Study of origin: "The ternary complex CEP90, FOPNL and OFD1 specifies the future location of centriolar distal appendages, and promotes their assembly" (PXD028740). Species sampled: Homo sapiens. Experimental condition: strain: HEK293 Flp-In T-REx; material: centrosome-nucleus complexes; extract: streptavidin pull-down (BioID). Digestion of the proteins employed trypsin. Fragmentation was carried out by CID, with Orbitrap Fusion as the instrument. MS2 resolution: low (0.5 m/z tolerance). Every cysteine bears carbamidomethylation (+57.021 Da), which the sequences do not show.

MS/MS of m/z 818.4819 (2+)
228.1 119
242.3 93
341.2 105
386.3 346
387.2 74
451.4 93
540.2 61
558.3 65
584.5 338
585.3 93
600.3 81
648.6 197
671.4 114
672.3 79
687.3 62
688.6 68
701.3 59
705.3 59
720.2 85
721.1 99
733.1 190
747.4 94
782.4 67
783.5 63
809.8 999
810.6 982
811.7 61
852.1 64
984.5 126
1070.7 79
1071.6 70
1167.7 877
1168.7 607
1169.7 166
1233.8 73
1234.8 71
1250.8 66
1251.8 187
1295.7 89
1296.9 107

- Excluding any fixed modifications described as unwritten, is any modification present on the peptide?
  No reportable modification.

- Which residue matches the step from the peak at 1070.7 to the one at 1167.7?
  Observed difference: 97.0. Matching residue: proline (P). Residue mass: 97.1.

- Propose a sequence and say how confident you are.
  QVIKPPLIFVDPNR
Posterior probability: 0.99
Competing matches: n/a

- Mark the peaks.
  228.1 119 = b2
242.3 93 = ?
341.2 105 = b3
386.3 346 = y3
387.2 74 = y3 isotope
451.4 93 = b4-H2O
540.2 61 = ?
558.3 65 = ?
584.5 338 = y10^2+
585.3 93 = ?
600.3 81 = y5
648.6 197 = y11^2+
671.4 114 = ?
672.3 79 = ?
687.3 62 = ?
688.6 68 = ?
701.3 59 = ?
705.3 59 = ?
720.2 85 = ?
721.1 99 = ?
733.1 190 = ?
747.4 94 = y6
782.4 67 = ?
783.5 63 = ?
809.8 999 = p-H2O^2+
810.6 982 = ?
811.7 61 = ?
852.1 64 = ?
984.5 126 = ?
1070.7 79 = y9
1071.6 70 = ?
1167.7 877 = y10
1168.7 607 = y10 isotope
1169.7 166 = ?
1233.8 73 = b11-NH3
1234.8 71 = b11-NH3 isotope
1250.8 66 = b11
1251.8 187 = ?
1295.7 89 = y11
1296.9 107 = ?

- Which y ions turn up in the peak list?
  y3, y5, y6, y9, y10 and y11.